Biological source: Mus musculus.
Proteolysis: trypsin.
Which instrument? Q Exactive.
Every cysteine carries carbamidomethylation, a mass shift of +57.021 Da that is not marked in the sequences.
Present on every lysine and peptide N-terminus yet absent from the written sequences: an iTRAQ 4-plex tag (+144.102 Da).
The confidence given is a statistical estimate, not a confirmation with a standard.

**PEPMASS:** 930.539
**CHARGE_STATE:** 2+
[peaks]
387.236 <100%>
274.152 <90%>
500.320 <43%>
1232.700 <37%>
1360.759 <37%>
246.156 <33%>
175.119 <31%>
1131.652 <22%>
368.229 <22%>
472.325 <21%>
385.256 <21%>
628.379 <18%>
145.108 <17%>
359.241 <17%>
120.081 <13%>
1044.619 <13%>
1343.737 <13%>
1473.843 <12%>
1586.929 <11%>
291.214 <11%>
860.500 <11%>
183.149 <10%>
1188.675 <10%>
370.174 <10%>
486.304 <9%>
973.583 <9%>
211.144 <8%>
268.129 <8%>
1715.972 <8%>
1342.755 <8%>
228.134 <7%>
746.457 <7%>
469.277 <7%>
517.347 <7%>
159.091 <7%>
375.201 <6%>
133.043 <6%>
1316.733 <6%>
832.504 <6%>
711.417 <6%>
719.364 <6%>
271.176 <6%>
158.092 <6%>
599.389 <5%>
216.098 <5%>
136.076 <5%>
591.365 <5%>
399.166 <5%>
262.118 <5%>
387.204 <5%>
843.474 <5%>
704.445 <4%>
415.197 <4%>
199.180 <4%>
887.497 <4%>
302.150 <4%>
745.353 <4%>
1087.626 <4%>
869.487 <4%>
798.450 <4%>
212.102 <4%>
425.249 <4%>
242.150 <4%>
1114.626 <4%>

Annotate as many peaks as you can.
175.119 y1, 385.256 y3, 486.304 y4, 599.389 y5, 746.457 y6, 860.500 y7, 973.583 y8, 1044.619 y9, 1131.652 y10, 1232.700 y11, 1360.759 y12, 1473.843 y13, 1586.929 y14, 274.152 b1, 387.236 b2, 500.320 b3, 628.379 b4, 887.497 b7, 1114.626 b9, 158.092 y1-17, 271.176 y2-17, 368.229 y3-17, 469.277 y4-17, 843.474 y7-17, 1342.755 y12-18, 1343.737 y12-17, 711.417 b5-18, 798.450 b6-18, 869.487 b7-18, 246.156 a1, 359.241 a2, 472.325 a3, 183.149 internal PL-28, 211.144 internal PL, 228.134 internal LN, 242.150 internal IQ, 262.118 internal NF, 375.201 internal LNF, 120.081 immonium F, 145.108 cleaved tag

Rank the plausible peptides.
ELIQTSALNFLTPLR
Reliability: 0.99

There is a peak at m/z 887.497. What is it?
m/z 887.497, ion b7, the first 7 residues (ELIQTSA), charge 1+.

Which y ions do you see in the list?
y1, y3, y4, y5, y6, y7, y8, y9, y10, y11, y12, y13 and y14.

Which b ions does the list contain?
b1, b2, b3, b4, b7 and b9.

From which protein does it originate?
Endophilin-B1 (Sh3glb1, Q9JK48), residues 134 to 148.